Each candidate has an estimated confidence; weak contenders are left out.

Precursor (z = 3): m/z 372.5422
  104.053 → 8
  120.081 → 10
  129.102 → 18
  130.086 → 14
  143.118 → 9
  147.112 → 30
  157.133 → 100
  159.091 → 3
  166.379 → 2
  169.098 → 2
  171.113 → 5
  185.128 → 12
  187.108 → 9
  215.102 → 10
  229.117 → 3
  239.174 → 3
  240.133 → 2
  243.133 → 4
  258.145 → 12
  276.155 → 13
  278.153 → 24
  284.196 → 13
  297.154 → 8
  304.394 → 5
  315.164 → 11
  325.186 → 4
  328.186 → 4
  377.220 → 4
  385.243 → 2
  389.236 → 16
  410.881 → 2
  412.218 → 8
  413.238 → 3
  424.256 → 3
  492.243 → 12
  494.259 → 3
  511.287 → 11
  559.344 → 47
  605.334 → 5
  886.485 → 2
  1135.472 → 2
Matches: {"DKAPVIDVMK": "99%"}
Mods: none | Chemical formula: C49H86N12O15S | Theoretical neutral mass: 1114.6056 Da | Precursor mass error: -0.8 ppm | Bond coverage: 7 of 9 | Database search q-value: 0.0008 | Order not shown by the fragments: D1-A3
Ion assignments:
147.112	y1
278.153	y2
377.220	y3
492.243	y4
605.334	y5
315.164	b3
412.218	b4
511.287	b5
129.102	y1-H2O
130.086	y1-NH3
297.154	b3-H2O
494.259	b5-NH3
328.186	internal VID
104.053	imm(M)

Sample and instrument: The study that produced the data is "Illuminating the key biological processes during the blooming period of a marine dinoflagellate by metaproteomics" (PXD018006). Organism: Prorocentrum donghaiense. Sample details: material: cells (field phytoplankton); setting: coastal sea, dinoflagellate bloom area; extract: tryptic peptides, high-pH reversed-phase fraction. Protein digestion was performed with trypsin. Fragmentation: HCD; instrument: Q Exactive HF.